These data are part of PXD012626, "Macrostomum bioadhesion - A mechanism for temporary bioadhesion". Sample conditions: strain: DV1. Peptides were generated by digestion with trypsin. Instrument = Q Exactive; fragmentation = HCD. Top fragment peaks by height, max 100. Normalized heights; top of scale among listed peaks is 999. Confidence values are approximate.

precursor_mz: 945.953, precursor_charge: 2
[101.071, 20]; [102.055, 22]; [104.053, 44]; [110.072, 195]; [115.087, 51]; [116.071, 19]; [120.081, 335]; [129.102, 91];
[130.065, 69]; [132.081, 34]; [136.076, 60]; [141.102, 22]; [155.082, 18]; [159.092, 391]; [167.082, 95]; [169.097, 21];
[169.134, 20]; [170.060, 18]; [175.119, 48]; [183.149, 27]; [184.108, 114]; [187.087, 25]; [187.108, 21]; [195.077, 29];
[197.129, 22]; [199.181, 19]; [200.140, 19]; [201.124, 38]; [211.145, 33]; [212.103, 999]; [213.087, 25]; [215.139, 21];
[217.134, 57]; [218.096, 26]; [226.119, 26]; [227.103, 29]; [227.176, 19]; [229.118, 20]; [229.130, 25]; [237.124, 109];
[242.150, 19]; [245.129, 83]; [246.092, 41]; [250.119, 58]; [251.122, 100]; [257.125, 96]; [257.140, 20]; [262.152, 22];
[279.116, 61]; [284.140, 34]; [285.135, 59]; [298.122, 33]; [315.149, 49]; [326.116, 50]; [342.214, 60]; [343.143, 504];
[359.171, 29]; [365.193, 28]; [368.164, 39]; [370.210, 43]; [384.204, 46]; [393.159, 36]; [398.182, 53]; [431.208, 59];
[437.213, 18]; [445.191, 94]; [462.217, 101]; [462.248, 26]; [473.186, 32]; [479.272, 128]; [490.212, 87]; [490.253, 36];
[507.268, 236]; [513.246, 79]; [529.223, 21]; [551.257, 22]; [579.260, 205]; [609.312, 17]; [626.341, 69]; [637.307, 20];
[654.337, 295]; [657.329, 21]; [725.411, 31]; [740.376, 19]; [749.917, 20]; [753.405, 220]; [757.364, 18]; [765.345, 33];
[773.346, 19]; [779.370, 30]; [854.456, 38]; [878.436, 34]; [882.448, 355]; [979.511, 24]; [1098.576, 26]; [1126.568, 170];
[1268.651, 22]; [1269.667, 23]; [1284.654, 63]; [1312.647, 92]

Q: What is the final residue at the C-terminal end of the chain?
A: Alanine, A.

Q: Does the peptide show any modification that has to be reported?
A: Nope.

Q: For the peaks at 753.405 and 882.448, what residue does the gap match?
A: Between the peaks lies a gap of 129.043, matching glutamate (E), for which the residue mass is 129.043.

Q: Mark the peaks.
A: y2 = 237.12; y3 = 368.16; y5 = 579.26; y6 = 765.35; b3 = 257.13; b4 = 370.21; b5 = 507.27; b6 = 654.34; b7 = 753.41; b8 = 882.45; b9++ = 490.25; b10 = 1126.57; b11 = 1312.65; b6-NH3 = 637.31; a2 = 115.09; a3 = 229.13; a4 = 342.21; a5 = 479.27; a6 = 626.34; a7 = 725.41; a8 = 854.46; a10 = 1098.58; a11 = 1284.65; int(PNM) = 343.14; int(NIH) = 365.19; int(HFV) = 384.20; int(NMF) = 393.16; int(WPN) = 398.18; int(PFW) = 431.21; int(PNMF) = 490.21; int(HFVE) = 513.25; int(WPNM) = 529.22; int(PFWPNM) = 773.35; immonium E = 102.06; immonium M = 104.05; immonium H = 110.07; immonium F = 120.08; immonium W = 159.09

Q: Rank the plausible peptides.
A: AANIHFVEPFWPNMFA (confidence 0.99)